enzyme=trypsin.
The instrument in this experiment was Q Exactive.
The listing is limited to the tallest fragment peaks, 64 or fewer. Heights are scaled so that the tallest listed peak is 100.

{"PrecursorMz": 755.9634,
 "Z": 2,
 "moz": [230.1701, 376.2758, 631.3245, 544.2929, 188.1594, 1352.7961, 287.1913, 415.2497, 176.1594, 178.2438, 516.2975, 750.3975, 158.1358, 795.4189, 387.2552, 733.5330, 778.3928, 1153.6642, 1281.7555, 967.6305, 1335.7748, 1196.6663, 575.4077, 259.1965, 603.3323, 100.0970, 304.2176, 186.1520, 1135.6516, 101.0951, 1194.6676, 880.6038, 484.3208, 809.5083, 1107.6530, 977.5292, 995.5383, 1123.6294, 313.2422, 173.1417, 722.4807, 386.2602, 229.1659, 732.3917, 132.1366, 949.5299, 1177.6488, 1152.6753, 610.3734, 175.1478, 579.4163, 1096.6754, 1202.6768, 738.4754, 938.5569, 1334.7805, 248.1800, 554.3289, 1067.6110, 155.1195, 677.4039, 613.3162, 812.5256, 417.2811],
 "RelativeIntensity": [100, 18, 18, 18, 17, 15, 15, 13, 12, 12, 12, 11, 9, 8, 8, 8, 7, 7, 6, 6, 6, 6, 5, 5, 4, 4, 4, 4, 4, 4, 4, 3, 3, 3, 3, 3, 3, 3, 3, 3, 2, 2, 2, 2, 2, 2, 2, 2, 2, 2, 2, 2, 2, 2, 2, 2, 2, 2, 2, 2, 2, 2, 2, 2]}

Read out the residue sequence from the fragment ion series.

The precursor appears at m/z 755.9634 with charge 2+; its neutral mass is 1509.912 Da.

y series, C-terminal end first, starting from the mass of water plus a proton (19.018):
y1 376.2758: +357.2580 = K(+229.16)
y2 733.5330: +357.2572 = K(+229.16)
y3 880.6038: +147.0708 = F
y4 967.6305: +87.0267 = S
y5 1096.6754: +129.0449 = E
The whole peptide (MH+) lies 414.24 above the last y ion, matching a gap consistent with A + N, or G + Q, after taking off the terminal +229.16

Reading the b ions from the N-terminus, with a proton (1.007) as the start:
b1 287.1913: +286.1840 = G with the terminal +229.16
b2 415.2497: +128.0584 = Q
b3 544.2929: +129.0432 = E
b4 631.3245: +87.0316 = S
b5 778.3928: +147.0683 = F
b6 1135.6516: +357.2588 = K(+229.16)
Beyond the last b ion, up to the whole peptide (MH+, less water): 357.26 = K(+229.16)

The peptide in the match is (tmt)-GQESFK(tmt)K(tmt), at 1509.912 Da by calculation.

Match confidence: 0.99
Marked peaks: 376.2758 (y1+ +K(tmt)), 733.5330 (y2+ +K(tmt)), 880.6038 (y3+ +F), 967.6305 (y4+ +S), 484.3208 (y4++), 1096.6754 (y5+ +E), 287.1913 (b1+ +(tmt)-G), 415.2497 (b2+ +Q), 544.2929 (b3+ +E), 631.3245 (b4+ +S), 778.3928 (b5+ +F), 1135.6516 (b6+ +K(tmt)), 613.3162 (b4-H2O+), 259.1965 (a1+), 387.2552 (a2+), 516.2975 (a3+), 603.3323 (a4+), 750.3975 (a5+), 1107.6530 (a6+), 230.1701 (cleaved tag)